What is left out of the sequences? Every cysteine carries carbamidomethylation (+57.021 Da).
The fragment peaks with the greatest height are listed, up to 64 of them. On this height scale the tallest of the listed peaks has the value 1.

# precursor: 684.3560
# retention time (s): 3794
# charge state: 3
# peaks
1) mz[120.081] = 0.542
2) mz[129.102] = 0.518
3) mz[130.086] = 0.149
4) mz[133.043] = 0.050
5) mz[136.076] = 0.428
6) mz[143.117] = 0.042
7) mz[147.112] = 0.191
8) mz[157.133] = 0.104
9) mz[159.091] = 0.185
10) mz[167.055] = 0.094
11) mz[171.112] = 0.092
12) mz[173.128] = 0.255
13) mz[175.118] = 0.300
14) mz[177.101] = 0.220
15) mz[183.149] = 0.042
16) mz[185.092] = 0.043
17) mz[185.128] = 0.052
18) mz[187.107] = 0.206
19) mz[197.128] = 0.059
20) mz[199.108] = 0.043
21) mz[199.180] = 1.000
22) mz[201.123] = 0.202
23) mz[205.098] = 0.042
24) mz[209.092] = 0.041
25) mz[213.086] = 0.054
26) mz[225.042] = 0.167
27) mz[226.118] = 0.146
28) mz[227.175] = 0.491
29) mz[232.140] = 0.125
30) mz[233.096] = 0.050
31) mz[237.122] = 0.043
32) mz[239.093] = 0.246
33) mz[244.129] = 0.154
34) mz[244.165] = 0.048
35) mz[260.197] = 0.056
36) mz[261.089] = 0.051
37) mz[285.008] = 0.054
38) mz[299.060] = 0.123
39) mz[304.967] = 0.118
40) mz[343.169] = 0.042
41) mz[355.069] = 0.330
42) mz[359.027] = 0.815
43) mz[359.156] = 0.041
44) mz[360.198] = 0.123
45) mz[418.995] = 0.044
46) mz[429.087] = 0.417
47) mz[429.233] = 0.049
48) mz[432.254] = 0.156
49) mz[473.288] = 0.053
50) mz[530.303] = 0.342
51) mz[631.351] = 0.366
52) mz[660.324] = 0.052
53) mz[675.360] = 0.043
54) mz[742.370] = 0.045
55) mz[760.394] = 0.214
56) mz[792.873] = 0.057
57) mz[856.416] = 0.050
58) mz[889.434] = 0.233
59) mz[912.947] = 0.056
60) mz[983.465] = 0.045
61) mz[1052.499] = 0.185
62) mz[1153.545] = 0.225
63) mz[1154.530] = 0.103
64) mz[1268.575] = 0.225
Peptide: LILSLDKDTYEETGLQGR, 0.99
Modified residues: none; Calculated monoisotopic mass: 2050.0582 Da; Precursor error: -5.9 ppm; Intensity explained: 47%; Bonds covered: 12 of 17; Protein: Ribonuclease P protein subunit p40 (Rpp40, Q8R1F9); Residues the ladder does not order: S4-K7, G14-L15
Explained peaks:
136.076 immonium Y
143.117 internal GL-CO
171.112 internal GL
173.128 internal LS-CO
175.118 y1
199.180 a2
201.123 internal LS
227.175 b2
232.140 y2
244.129 internal DK
343.169 y3-NH3
359.156 internal DKD
360.198 y3
429.233 internal LSLD
530.303 y5
631.351 y6
760.394 y7
856.416 y15++
889.434 y8
912.947 y16++
1052.499 y9
1153.545 y10
1268.575 y11

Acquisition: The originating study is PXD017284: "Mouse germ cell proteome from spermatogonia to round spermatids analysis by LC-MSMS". The sample comes from Mus musculus. The enzyme used for digestion was trypsin. Measured on Q Exactive HF (HCD).